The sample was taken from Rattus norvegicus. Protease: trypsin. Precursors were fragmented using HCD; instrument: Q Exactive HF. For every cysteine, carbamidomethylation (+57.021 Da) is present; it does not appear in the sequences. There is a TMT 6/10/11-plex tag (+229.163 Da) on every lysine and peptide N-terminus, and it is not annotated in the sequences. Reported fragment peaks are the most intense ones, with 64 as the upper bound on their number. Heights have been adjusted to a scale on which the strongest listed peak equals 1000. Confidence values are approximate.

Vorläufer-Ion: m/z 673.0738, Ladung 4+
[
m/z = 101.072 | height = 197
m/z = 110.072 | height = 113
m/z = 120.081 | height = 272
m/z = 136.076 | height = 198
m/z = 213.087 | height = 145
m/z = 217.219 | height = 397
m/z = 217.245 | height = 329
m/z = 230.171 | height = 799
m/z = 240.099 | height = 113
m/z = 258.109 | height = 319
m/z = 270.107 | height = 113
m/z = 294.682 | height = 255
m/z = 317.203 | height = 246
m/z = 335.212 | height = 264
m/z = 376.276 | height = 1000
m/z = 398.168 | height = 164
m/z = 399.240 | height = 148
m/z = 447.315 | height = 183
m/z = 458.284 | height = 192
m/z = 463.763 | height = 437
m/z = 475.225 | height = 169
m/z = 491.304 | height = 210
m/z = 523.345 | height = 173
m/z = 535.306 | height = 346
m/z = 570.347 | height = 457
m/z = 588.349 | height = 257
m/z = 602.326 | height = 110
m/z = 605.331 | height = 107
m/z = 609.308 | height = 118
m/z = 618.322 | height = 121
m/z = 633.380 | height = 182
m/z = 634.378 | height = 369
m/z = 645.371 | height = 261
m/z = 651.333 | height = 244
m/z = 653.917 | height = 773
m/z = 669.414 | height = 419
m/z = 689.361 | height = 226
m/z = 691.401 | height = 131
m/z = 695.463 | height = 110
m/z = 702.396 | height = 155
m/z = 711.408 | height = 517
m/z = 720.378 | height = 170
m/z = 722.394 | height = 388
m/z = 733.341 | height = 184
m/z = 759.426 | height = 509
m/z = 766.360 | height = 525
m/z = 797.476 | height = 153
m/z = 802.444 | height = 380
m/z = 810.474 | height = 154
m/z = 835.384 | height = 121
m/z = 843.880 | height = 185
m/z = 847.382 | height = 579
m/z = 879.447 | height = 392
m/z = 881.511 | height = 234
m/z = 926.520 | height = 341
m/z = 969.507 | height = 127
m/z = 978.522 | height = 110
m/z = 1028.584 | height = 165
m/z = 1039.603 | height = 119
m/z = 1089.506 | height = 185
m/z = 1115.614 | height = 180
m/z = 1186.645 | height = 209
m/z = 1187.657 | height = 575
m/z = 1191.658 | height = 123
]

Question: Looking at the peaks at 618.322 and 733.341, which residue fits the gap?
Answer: gap=115.019; residue=aspartate (D); residue mass=115.027

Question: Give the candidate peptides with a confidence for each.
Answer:
1) IDCDNLEQYFM[Oxidation]QQGGGPDK: 99%

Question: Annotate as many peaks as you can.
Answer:
- 101.072: imm(Q)
- 120.081: imm(F)
- 136.076: imm(Y)
- 230.171: whole tag
- 270.107: internal GPD
- 294.682: y(3)^2+
- 376.276: y(1)
- 458.284: b(2)
- 491.304: y(2)
- 570.347: y(3)-H2O
- 588.349: y(3)
- 618.322: b(3)
- 645.371: y(4)
- 702.396: y(5)
- 733.341: b(4)
- 759.426: y(6)
- 847.382: b(5)
- 1089.506: b(7)
Probable second peptide in the scan: SFAVGMFK (2+, m/z 672.89): y(2) 523.345, b(3) 535.306, b(4) 634.378, b(5) 691.401, y(4) 711.408, y(5) 810.474, y(6) 881.511, b(7) 969.507, y(7) 1028.584